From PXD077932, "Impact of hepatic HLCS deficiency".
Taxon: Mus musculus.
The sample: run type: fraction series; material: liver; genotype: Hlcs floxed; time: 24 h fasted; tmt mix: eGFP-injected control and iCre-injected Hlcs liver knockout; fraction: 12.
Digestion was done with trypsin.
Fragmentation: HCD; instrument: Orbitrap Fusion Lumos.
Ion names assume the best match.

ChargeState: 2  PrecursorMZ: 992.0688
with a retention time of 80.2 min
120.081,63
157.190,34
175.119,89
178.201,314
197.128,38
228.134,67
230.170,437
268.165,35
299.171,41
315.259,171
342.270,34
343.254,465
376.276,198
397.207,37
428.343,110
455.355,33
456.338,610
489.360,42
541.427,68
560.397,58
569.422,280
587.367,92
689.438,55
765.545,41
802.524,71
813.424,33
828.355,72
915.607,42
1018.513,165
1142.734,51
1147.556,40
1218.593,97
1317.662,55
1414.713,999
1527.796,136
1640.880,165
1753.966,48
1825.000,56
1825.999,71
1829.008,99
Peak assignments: 175.119 = y1; 197.128 = PV internal; 230.170 = intact tag; 268.165 = PVA internal; 315.259 = a1; 343.254 = b1; 397.207 = PVAE internal; 428.343 = a2; 456.338 = b2; 541.427 = a3; 569.422 = b3; 587.367 = y4; 765.545 = b5; 813.424 = y6-NH3; 1018.513 = y8; 1147.556 = y9; 1218.593 = y10; 1317.662 = y11; 1414.713 = y12; 1527.796 = y13; 1640.880 = y14
Possible identities:
1. [TMT6plex]-LLIPVAEGMNEIWLR | 0.99
Modified residues: a TMT 6/10/11-plex tag on the N-terminus | Mass error: +0.2 ppm | Intensity explained: 74% | Bond coverage: 9 of 14 | From protein: Fermitin family homolog 2 (Fermt2, Q8CIB5) | Residues: 443-457 | Stretches of unproven order: G8-E11, I12-L14